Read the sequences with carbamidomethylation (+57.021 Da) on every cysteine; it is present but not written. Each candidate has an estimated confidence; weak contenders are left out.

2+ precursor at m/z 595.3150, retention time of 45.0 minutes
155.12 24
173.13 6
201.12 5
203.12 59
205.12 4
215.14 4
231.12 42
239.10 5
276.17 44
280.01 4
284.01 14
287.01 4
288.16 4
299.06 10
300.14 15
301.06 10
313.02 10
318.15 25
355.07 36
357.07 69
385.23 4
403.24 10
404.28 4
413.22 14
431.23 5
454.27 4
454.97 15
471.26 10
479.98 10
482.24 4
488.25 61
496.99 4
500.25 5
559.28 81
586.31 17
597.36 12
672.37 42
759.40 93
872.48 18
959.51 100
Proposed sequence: VMSLSLAPDTR, probability 99%
Mods: none | Elemental formula: C50H88N14O17S | Calculated monoisotopic mass: 1188.6173 Da | Error: -1.5 ppm | Matched intensity: 73% | Backbone bonds with an ion: 7 of 10 | Protein: Guanine nucleotide-binding protein G(I)/G(S)/G(T) subunit beta-1 (GNB1, P62873) | Protein positions: 187-197 | Precursor neutral mass: 1188.615 Da | Order not fixed by the main ion series: V1-M2, P8-D9, T10-R11
Peak labels:
- 959.51: y9
- 759.40: y7
- 559.28: y5
- 488.25: y4
- 203.12: a2
- 276.17: y2
- 672.37: y6
- 231.12: b2
- 318.15: b3
- 872.48: y8
- 586.31: precursor-H2O++
- 300.14: b3-H2O
- 413.22: b4-H2O
- 471.26: y9-H2O++
- 403.24: a4
- 173.13: internal-SL-CO
- 201.12: internal-SL
- 500.25: b5-H2O
- 431.23: b4
- 288.16: internal-SLS

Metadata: Source species: Homo sapiens. Ions fragmented via HCD.